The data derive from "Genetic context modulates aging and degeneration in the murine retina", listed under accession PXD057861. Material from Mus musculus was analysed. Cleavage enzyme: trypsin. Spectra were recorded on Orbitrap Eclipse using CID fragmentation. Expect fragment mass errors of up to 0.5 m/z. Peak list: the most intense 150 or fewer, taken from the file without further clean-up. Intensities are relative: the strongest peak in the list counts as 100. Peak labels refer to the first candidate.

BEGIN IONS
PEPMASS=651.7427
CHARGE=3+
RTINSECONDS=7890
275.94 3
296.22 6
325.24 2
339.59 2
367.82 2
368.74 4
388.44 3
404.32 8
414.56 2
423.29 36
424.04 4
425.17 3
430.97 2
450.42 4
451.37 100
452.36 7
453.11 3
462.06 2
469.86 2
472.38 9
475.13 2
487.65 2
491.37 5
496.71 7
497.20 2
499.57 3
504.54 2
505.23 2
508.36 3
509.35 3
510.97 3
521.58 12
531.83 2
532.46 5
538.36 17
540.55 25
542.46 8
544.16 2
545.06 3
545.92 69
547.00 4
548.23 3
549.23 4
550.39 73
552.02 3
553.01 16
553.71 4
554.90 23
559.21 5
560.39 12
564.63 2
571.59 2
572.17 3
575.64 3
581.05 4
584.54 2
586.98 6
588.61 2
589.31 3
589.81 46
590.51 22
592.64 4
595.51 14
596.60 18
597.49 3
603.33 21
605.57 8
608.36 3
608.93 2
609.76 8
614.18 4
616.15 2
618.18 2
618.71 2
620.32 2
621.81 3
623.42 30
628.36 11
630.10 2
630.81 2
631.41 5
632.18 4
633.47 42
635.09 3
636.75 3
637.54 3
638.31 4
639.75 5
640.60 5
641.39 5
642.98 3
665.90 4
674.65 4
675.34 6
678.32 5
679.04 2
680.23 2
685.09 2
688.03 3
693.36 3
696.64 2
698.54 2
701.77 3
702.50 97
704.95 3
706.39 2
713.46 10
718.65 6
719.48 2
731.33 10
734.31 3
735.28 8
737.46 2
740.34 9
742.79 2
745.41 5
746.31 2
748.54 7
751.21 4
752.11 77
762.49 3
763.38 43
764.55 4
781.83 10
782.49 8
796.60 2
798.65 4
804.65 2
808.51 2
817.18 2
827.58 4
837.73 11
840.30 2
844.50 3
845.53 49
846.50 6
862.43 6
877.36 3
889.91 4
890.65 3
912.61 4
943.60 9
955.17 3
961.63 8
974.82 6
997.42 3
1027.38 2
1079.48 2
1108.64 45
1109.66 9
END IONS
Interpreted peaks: 451.37 -> y1, 702.50 -> b10++, 752.11 -> b11++, 550.39 -> y2, 545.92 -> b7-H2O++, 845.53 -> y5, 1108.64 -> b7, 763.38 -> b4, 423.29 -> y5++, 554.90 -> b7++, 603.33 -> b8++, 538.36 -> y7-H2O++, 472.38 -> b6-H2O++, 1109.66 -> b7 13C, 943.60 -> b6-H2O, 961.63 -> b6, 452.36 -> y1 13C, 748.54 -> y4, 846.50 -> y5 13C, 764.55 -> b4 13C
Leading candidate: [+304.2071]-MLTLPTFPVVVK[+304.2071]
Confidence: 0.99
Chemical formula: C81[13C]14H159N15[15N]4O21S
Calculated monoisotopic mass: 1952.2030 Da
Precursor mass error: +1.7 ppm
Share of listed intensity explained: 51%
Cleavages seen: 6 of 11
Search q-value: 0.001
Species: Mus musculus
Neutral mass: 1952.206 Da
Residues the ladder does not order: M1-L4, P5-T6